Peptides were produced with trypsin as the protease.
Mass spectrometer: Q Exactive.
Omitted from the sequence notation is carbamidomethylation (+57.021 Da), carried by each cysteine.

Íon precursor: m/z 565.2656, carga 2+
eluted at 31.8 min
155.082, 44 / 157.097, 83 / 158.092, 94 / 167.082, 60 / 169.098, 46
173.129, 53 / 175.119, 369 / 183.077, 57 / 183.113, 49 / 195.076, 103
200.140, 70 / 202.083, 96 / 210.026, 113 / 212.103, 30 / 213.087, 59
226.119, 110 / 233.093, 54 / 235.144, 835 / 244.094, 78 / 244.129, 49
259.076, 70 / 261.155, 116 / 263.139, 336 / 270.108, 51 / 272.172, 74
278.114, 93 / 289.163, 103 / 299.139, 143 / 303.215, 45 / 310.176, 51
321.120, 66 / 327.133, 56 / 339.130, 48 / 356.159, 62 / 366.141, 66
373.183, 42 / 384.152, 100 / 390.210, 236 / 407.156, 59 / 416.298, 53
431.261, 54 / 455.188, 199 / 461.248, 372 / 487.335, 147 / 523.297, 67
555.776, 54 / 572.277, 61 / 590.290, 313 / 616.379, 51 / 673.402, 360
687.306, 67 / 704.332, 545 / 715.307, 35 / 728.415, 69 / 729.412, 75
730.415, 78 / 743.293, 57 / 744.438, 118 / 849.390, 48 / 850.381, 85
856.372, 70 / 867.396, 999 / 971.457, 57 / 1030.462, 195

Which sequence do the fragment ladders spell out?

The precursor sits at m/z 565.2656 with charge 2+, so the neutral mass is 1128.517 Da.

y series read C-terminus first; origin at water plus a proton (19.018):
y1 175.119: +156.101 = R
y(n) 289.163: +114.044 = perhaps N, or G + G
y(n) 390.210: +101.047 = T
y(n) 461.248: +71.038 = A
y(n) 590.290: +129.042 = E
y(n) 704.332: +114.042 = N
y(n) 867.396: +163.064 = Y
y(n) 1030.462: +163.066 = Y
Whole peptide (MH+) minus the last y ion: 99.06 = V

The steps fix VYYNEAT[114.044 Da]R, where a mass stands for residues that they leave open.

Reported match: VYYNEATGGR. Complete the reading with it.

114.044: GG, 114.043 by calculation
Calculated mass 1128.520 Da; observed 1128.517 Da.

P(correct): 99%
Labelled peaks:
y1-NH3 158.09
y1 175.12
a2 235.14
internal NE 244.09
b2 263.14
internal YN 278.11
y3 289.16
internal YY-CO 299.14
internal YY 327.13
y4-NH3 373.18
y4 390.21
internal YNE 407.16
y5 461.25
y6-H2O 572.28
y6 590.29
y7-NH3 687.31
y7 704.33
y8-H2O 849.39
y8 867.40
y9 1030.46